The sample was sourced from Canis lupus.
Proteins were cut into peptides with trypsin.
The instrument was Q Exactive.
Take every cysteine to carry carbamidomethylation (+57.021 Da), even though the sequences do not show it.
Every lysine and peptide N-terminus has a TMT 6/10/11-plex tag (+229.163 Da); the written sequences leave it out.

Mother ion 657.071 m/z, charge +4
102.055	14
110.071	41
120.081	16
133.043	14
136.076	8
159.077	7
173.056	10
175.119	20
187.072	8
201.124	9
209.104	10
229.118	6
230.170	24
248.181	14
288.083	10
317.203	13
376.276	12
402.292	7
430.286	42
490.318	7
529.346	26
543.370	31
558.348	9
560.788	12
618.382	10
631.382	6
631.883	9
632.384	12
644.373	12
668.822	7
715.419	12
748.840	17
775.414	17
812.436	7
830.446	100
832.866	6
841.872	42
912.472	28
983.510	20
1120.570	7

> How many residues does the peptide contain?
Length: 21 residues.

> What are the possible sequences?
SLLN(deam)GDIGECTDHAHMDLQLR
ID confidence: 95%

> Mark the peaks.
mz,ion
830.446,b6
430.286,b2
841.872,y14^2
110.071,imm H
543.370,b3
912.472,y7
529.346,y4
230.170,intact tag
175.119,y1
983.510,y8
775.414,y6
748.840,y12^2
133.043,imm C(cam)
102.055,imm E
317.203,b1
644.373,y5
560.788,y9^2
715.419,b5
288.083,internal-N(deam)GD
209.104,internal-HA
173.056,internal-N(deam)G
201.124,internal-LN(deam)-28
187.072,internal-GE
159.077,internal-GE-28
812.436,b6-18
668.822,y11^2
402.292,a2
1120.570,y9
832.866,y14-18^2
229.118,internal-LN(deam)

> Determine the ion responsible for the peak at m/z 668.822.
m/z 668.822 = y11^2; the last 11 residues (TDHAHMDLQLR), charge 2+.

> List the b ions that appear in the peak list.
b1, b2, b3, b5 and b6.

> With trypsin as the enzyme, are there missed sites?
The peptide contains none.

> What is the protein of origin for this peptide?
Thiol proteinase inhibitor (A0A8C0SVC3), residues 220 to 240 (other genes whose proteins hold it: 3).